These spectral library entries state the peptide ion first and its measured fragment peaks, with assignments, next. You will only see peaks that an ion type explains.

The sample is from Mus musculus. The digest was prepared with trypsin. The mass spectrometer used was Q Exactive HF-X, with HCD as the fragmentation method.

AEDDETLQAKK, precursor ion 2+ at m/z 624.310
102.055[117] Imm-E,
129.102[714] y1-H2O,
130.086[139] y1-NH3,
147.113[280] y1,
173.092[1000] a2,
200.139[59] AK internal,
201.087[432] b2,
231.061[50] DD internal,
245.077[84] ED internal,
257.197[60] y2-H2O,
275.209[129] y2,
313.188[41] LQA internal,
316.113[100] b3,
342.091[39] EDD-H2O internal,
343.198[44] TLQ internal,
346.246[153] y3,
360.104[49] EDD internal,
431.142[42] b4,
457.274[47] y4-NH3,
466.756[47] y8++,
474.306[102] y4,
524.270[124] y9++,
579.786[84] y10-H2O++,
587.387[112] y5,
588.790[75] y10++,
688.435[182] y6,
817.477[148] y7,
932.505[137] y8,
1047.535[305] y9
Probability: 99%

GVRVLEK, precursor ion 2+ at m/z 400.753
72.082[225] Imm-V,
84.045[127] Imm-E-H2O,
84.081[810] Imm-K-NH3,
86.097[1000] Imm-L/I,
102.056[197] Imm-E,
129.102[810] a2,
130.086[552] y1-NH3,
147.113[622] y1,
157.098[70] b2,
258.145[147] y2-H2O,
276.158[70] y2,
313.198[133] b3,
412.268[91] b4,
488.313[86] y4,
525.351[149] b5,
626.400[106] y5-H2O,
654.393[190] b6
Probability: 95%

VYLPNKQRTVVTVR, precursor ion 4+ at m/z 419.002
136.075[485] Imm-Y,
175.119[202] y1,
235.144[124] a2,
263.138[42] b2,
375.232[53] y3,
433.261[385] y11+++,
470.954[86] y12+++,
474.301[39] y4,
479.792[66] y8++,
543.838[100] y9++,
592.347[48] y10-NH3++,
600.861[210] y10++,
640.875[80] b11-H2O++,
649.390[1000] y11++
Probability: 99%

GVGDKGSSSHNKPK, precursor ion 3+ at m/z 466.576
110.072[132] Imm-H,
129.103[1000] a2,
130.087[41] y1-NH3,
147.113[78] y1,
157.097[123] b2,
214.120[22] b3,
226.156[75] y2-H2O,
243.146[25] NK internal,
244.166[213] y2,
312.185[30] y5++,
372.262[31] y3,
414.547[86] y12+++,
447.570[52] y13+++,
460.574[105] parent-H2O+++,
462.240[35] y9-H2O++,
471.243[65] y9++,
486.303[73] y4,
526.287[22] y10-H2O++,
526.781[29] y10-NH3++,
535.293[97] y10++,
612.311[95] y12-H2O++,
621.317[366] y12++,
623.367[39] y5,
775.356[24] b9,
941.480[69] y9
Probability: 99%